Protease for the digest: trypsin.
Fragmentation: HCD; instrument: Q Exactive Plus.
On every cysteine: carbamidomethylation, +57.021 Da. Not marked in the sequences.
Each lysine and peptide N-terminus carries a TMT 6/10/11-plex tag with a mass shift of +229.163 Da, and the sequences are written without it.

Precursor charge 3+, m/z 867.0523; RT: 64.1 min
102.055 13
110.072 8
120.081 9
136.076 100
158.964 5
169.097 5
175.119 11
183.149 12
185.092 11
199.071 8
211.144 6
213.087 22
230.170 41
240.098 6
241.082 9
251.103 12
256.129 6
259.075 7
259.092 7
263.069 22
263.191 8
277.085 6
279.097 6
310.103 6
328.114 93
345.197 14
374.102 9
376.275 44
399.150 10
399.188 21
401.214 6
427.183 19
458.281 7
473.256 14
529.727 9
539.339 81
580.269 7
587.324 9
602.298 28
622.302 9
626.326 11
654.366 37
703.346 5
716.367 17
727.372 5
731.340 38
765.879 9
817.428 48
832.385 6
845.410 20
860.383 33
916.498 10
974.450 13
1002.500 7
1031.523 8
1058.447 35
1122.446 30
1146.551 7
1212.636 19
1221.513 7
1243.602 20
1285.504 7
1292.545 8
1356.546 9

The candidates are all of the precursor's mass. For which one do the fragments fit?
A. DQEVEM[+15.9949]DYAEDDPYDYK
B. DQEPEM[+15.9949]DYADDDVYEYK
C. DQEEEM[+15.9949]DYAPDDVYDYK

Option C, DQEEEM[+15.9949]DYAPDDVYDYK. Matched b and y ions per candidate: 7 for A, 5 for B and 17 for C.

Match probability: 99%
Identified fragments: y_1 +K = 376.28, y_2 +Y = 539.34, y_3 +D = 654.37, y_4 +Y = 817.43, y_5 +V = 916.50, y_6 +D = 1031.52, y_7 +D = 1146.55, y_8 +P = 1243.60, y_8++ = 622.30, b_1 +D = 345.20, b_2 +Q = 473.26, b_3 +E = 602.30, b_4 +E = 731.34, b_5 +E = 860.38, b_7 +M[+15.9949]D = 1122.45, b_8 +Y = 1285.50, b_9 +A = 1356.55, b_7-CH4SO = 1058.45, b_8-CH4SO = 1221.51, b_9-CH4SO = 1292.55, a_4 = 703.35, a_5 = 832.39, int(AP) = 169.10, int(PD-CO) = 185.09, int(PD) = 213.09, int(EE-H2O) = 241.08, int(DY-CO) = 251.10, int(EM[+15.9949]-H2O) = 259.08, int(EE) = 259.09, int(M[+15.9949]D) = 263.07, int(EM[+15.9949]) = 277.09, int(DY) = 279.10, int(PDD) = 328.11, int(APDD) = 399.15, int(PDDV) = 427.18, E immonium = 102.06, Y immonium = 136.08, cleaved tag = 230.17